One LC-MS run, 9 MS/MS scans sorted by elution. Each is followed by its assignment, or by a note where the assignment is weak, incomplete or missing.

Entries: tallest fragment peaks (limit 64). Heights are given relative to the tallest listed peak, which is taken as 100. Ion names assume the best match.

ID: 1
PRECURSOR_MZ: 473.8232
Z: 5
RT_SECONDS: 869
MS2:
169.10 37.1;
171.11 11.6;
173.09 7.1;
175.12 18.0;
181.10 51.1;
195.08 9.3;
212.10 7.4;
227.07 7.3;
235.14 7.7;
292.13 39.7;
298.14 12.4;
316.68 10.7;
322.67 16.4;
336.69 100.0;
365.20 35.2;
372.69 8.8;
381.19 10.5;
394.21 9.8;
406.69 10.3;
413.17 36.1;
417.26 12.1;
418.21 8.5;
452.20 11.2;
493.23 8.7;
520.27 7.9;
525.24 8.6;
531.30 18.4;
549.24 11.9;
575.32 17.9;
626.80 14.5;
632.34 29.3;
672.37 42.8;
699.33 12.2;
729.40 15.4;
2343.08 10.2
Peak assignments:
175.12,y1 +R
417.26,y4 +GGK
575.32,y6 +TG
672.37,y7 +P
336.69,y7^2
394.21,y8^2 +D
292.13,b2 +YQ
298.14,internal PAE
413.17,internal PAED
Putative peptide: YQEEM(ox)KH(cam)YVPAEDPTGGGKR - 0.10; else YQEEM(ox)KHYVPAE(cam)DPTGGGKR - 0.05; else YQEE(cam)M(ox)KHYVPAEDPTGGGKR - 0.05; else YQE(cam)EM(ox)KHYVPAEDPTGGGKR - 0.05; else another sequence or form - 0.75
The peaks do not settle the modification site.

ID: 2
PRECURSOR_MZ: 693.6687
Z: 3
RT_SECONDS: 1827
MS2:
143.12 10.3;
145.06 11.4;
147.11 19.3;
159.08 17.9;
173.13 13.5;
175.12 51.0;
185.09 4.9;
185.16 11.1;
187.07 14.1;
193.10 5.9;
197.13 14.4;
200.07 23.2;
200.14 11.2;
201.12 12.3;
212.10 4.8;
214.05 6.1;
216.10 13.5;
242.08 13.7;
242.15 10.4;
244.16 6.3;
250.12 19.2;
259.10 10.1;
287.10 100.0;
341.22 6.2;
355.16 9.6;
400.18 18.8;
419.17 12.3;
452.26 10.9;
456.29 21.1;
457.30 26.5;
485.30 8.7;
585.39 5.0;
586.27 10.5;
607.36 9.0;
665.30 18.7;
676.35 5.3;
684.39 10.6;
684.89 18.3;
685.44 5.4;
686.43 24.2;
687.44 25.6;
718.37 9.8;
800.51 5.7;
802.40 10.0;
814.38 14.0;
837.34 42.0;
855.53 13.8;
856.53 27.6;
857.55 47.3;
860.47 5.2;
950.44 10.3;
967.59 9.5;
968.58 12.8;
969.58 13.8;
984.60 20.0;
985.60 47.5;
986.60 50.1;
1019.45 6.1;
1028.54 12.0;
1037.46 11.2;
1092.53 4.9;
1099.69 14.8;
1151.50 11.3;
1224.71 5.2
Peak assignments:
175.12,y1 +R
665.30,y5
837.34,y7 +GD
419.17,y7^2
950.44,y8 +L
1037.46,y9 +S
1151.50,y10 +N
187.07,b2 +GE
1019.45,y9-H2O
159.08,a2
Putative peptide: GEEAKADLINSLGDSC(cam)KDR with an M+1 precursor - 0.90

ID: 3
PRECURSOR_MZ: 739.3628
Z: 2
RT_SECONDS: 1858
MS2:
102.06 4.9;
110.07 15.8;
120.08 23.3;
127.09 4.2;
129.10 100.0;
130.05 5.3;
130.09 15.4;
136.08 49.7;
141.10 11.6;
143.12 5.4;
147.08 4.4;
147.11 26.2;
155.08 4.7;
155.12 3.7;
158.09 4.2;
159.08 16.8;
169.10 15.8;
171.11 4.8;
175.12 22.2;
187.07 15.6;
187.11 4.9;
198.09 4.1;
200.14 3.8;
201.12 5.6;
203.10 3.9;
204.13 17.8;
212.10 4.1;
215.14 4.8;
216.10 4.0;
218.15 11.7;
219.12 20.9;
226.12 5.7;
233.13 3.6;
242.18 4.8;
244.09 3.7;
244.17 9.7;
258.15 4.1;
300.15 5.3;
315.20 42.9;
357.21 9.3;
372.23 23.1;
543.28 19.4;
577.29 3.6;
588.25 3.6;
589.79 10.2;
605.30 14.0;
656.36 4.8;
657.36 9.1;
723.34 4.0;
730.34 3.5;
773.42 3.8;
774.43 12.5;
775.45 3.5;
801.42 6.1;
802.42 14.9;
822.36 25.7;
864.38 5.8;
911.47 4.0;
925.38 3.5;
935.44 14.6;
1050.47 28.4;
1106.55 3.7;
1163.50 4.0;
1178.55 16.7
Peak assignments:
147.11,y1 +K
218.15,y2 +A
315.20,y3 +P
822.36,y7
935.44,y8 +I
1050.47,y9 +D
1178.55,y10 +K
589.79,y10^2
187.07,b2 +DA
300.15,b3 +I
543.28,b5 +KD
656.36,b6 +I
129.10,y1-H2O
130.09,y1-NH3
200.14,y2-H2O
201.12,y2-NH3
159.08,a2
141.10,internal PA-CO
143.12,internal IG-CO
169.10,internal PA
171.11,internal IG
242.18,internal IK
357.21,internal IKD
136.08,Imm-Y
Putative peptide: DAIKDIGYDD(cam)PAK - 0.40; else DAIKDIGYD(cam)DPAK - 0.35; else another sequence or form - 0.25
The peaks do not settle the modification site.

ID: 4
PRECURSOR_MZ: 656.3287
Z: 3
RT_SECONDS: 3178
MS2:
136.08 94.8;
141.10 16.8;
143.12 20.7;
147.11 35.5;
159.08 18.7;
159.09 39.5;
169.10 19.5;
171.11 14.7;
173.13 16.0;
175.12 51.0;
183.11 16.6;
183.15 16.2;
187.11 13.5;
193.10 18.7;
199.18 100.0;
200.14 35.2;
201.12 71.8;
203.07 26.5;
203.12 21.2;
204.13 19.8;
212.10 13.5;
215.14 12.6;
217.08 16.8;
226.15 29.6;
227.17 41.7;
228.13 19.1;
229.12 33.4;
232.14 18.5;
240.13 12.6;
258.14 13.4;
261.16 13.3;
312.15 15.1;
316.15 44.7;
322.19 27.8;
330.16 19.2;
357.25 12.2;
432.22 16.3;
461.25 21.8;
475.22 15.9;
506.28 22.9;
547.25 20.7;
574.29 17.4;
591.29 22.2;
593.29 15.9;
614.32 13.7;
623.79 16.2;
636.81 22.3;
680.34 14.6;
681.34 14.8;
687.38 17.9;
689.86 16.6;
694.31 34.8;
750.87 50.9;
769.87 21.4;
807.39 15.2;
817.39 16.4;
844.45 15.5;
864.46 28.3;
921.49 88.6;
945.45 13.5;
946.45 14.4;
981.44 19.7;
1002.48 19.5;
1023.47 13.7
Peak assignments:
175.12,y1 +R
232.14,y2 +G
475.22,y4 +AD(cam)
574.29,y5 +V
687.38,y6 +L
921.49,y8 +PH
461.25,y8^2
689.86,y13^2
769.87,y14^2 +C(cam)
203.07,b2 +SD
316.15,b3 +L
681.34,y13-NH3^2
Putative peptide: SDLLC(cam)GTEGLPHLVAD(cam)GR - 0.75; else another sequence or form - 0.25

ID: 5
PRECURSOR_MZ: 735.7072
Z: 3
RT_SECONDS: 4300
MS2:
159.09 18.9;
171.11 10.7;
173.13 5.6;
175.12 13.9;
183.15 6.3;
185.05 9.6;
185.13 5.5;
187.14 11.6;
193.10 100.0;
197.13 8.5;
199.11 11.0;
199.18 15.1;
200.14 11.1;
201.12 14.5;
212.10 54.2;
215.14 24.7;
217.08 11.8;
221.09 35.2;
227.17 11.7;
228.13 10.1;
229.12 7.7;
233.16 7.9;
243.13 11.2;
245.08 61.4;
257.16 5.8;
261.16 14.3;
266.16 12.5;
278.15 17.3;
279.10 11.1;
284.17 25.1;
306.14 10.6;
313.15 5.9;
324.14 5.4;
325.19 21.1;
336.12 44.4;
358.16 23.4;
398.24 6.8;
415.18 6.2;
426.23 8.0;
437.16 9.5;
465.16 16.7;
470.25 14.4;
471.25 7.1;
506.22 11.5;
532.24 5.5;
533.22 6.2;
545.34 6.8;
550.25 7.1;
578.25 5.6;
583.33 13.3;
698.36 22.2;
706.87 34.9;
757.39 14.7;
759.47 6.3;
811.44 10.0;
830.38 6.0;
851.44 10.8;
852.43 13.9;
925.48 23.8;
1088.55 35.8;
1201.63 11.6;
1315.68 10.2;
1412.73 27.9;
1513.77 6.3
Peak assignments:
284.17,y2 +HK
470.25,y3 +W
583.33,y4 +L
698.36,y5 +D
811.44,y6 +L
925.48,y7 +N
1088.55,y8 +Y
1201.63,y9 +I
1315.68,y10 +N
1412.73,y11 +P
706.87,y11^2
1513.77,y12 +T
757.39,y12^2
221.09,b2 +GY
336.12,b3 +D
465.16,b4 +E
578.25,b5 +I
266.16,y2-H2O
193.10,a2
437.16,a4
550.25,a5
171.11,internal TP-CO
187.14,internal IT-CO
197.13,internal IT-H2O
199.11,internal TP
199.18,internal II-CO
200.14,internal NI-CO
201.12,internal LD-CO
212.10,internal PN
215.14,internal IT
217.08,internal DE-CO
227.17,internal II
228.13,internal NI
229.12,internal LD
243.13,internal EI
245.08,internal DE
279.10,internal YD
313.15,internal TPN
324.14,internal WH
325.19,internal PNI
358.16,internal DEI
426.23,internal ITPN
471.25,internal DEII
506.22,internal YNLD
159.09,Imm-W
Putative peptide: GYDEIITPNIYNLDLWHK with an M+1 precursor - 0.99

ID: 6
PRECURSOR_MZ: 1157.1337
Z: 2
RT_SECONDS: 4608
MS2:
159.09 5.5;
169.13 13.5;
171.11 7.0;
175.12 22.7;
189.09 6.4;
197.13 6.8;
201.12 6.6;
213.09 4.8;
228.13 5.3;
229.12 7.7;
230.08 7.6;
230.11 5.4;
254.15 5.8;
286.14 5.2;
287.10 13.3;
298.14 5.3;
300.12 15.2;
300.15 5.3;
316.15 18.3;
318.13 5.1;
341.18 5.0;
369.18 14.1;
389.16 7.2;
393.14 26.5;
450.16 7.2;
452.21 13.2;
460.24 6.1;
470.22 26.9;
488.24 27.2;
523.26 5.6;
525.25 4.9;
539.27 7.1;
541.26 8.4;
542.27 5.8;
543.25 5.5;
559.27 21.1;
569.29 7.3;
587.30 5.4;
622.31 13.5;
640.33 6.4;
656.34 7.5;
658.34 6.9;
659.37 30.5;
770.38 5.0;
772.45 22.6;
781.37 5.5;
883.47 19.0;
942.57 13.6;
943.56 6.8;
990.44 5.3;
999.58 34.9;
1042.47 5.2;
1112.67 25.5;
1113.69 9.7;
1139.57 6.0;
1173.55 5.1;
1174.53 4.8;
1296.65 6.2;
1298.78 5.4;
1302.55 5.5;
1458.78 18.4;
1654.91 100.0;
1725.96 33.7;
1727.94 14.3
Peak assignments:
659.37,y6
772.45,y7 +I
942.57,y9 +GI
999.58,y10 +G
1112.67,y11 +L
1298.78,y13 +SV
1458.78,y14 +C(cam)
1654.91,y16 +PV
1725.96,y17 +A
171.11,b2 +VA
488.24,b5 +TSE
587.30,b6 +V
658.34,b7 +A
254.15,b3-H2O
341.18,b4-H2O
470.22,b5-H2O
569.29,b6-H2O
640.33,b7-H2O
460.24,a5
169.13,internal PV-CO
189.09,internal TS
197.13,internal PV
201.12,internal EV-CO
228.13,internal LGG
229.12,internal EV
298.14,internal SEV-H2O
300.12,internal TSE-H2O
300.15,internal EVA
316.15,internal SEV
318.13,internal TSE
389.16,internal ATSE
656.34,internal PVC(cam)SVL
Putative peptide: VATSEVAPVC(cam)SVLGGIIGNEVIK with an M+1 precursor - 0.99

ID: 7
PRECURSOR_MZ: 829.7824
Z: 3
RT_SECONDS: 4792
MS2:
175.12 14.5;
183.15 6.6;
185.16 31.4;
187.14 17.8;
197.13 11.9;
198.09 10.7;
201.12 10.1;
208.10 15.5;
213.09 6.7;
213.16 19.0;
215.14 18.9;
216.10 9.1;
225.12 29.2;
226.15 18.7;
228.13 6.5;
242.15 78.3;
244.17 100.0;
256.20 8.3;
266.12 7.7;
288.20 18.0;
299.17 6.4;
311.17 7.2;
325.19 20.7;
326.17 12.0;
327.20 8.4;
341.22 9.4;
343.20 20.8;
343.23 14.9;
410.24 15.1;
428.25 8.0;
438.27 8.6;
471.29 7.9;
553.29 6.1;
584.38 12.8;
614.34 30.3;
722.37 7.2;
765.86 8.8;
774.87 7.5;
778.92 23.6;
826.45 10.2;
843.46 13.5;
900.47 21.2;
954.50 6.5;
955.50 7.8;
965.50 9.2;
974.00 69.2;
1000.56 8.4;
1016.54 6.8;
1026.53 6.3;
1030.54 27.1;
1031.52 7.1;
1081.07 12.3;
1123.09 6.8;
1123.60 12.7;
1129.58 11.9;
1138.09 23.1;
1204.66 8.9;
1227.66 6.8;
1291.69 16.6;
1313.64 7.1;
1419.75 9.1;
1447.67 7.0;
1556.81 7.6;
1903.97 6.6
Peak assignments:
244.17,y2 +PK
343.23,y3 +V
471.29,y4 +Q
584.38,y5 +L
1000.56,y9
1204.66,y11 +GF
1291.69,y12 +S
1419.75,y13 +Q
1556.81,y14 +H
778.92,y14^2
1123.09,y20^2
242.15,b2 +LQ
343.20,b3 +T
226.15,y2-H2O
826.45,y15-H2O^2
900.47,y16-NH3^2
225.12,b2-NH3
325.19,b3-H2O
326.17,b3-NH3
438.27,b4-H2O
185.16,internal LV-CO
187.14,internal TL-CO
197.13,internal VP
198.09,internal QS-H2O
213.16,internal LV
215.14,internal TL
216.10,internal QS
228.13,internal QV
266.12,internal HQ
341.22,internal LQV
1123.60,y20^2 13C
Putative peptide: LQTLVDFLHQSGFSDTILQVPK with an M+1 precursor - 0.99

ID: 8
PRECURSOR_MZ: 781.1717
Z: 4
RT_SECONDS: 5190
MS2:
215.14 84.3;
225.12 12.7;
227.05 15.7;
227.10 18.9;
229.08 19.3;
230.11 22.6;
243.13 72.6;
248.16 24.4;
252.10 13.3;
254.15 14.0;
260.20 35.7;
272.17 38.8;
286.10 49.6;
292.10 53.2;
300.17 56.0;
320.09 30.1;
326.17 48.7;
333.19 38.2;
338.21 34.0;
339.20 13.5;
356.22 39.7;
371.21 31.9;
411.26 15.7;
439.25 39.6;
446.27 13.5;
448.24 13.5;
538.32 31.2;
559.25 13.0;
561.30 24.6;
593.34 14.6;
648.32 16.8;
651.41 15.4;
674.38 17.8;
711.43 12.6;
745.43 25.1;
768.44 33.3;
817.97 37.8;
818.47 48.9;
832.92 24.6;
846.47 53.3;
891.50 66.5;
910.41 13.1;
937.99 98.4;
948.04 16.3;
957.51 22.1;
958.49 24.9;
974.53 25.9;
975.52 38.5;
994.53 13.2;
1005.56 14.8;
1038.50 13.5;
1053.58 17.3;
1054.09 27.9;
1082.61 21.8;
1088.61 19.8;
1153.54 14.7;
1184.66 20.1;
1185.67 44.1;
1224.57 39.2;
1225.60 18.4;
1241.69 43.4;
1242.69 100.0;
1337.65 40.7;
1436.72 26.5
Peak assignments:
260.20,y2 +IK
768.44,y13^2
817.97,y14^2 +V
891.50,y15^2 +F
948.04,y16^2 +L
1053.58,y18^2 +PN
300.17,b2 +IW
371.21,b3 +A
272.17,a2
818.47,y14^2 13C
1054.09,y18^2 13C
Putative peptide: IWAFGPEGTGPNLFVDTTK(me3)GVNYLLEIK - 0.30; else another sequence or form - 0.70

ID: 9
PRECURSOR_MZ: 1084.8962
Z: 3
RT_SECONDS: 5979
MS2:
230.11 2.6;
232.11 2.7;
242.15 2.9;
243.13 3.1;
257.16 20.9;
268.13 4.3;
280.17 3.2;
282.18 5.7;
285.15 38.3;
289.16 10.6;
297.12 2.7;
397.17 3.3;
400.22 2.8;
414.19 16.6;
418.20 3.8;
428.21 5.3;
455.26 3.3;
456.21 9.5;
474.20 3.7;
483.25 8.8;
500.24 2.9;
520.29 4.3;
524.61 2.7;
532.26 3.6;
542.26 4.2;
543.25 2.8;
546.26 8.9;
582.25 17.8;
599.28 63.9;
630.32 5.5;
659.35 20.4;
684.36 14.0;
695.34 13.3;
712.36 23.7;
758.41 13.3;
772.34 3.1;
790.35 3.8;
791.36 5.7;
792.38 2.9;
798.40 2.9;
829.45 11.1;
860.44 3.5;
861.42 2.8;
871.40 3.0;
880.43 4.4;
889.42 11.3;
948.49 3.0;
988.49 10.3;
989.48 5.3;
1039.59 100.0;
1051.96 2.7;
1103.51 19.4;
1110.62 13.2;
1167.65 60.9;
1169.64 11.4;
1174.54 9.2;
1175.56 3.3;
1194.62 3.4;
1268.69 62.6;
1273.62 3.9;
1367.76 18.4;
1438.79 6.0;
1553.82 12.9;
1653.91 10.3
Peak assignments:
289.16,y2 +NR
418.20,y3 +E
546.26,y4 +Q
659.35,y5 +L
758.41,y6 +V
829.45,y7 +A
1039.59,y9 +PL
520.29,y9^2
1110.62,y10 +A
1167.65,y11 +G
1268.69,y12 +T
1367.76,y13 +V
1438.79,y14 +A
1553.82,y15 +D
285.15,b2 +(cam)-NL
414.19,b3 +E
542.26,b4 +Q
599.28,b5 +G
712.36,b6 +L
1194.62,b12
268.13,b2-NH3
397.17,b3-NH3
582.25,b5-NH3
695.34,b6-NH3
792.38,b7-NH3
257.16,a2
684.36,a6
230.11,internal TGA
242.15,internal LQ
243.13,internal LE
282.18,internal LPA
428.21,internal LEQG
474.20,internal C(cam)VVD
483.25,internal PAGSGL
Putative peptide: (cam)-NLEQGLPAGSGLFC(cam)VVDAVTGAPLAVLQENR - 0.65; else another sequence or form - 0.35

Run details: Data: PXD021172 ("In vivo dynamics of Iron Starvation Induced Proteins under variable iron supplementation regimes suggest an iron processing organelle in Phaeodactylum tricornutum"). Derived from Phaeodactylum tricornutum. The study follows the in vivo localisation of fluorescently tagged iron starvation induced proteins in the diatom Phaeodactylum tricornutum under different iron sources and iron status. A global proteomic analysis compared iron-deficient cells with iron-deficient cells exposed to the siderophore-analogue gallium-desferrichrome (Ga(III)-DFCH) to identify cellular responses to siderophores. Sample conditions: material: cells. Enzyme: trypsin. Recorded on Q Exactive Plus.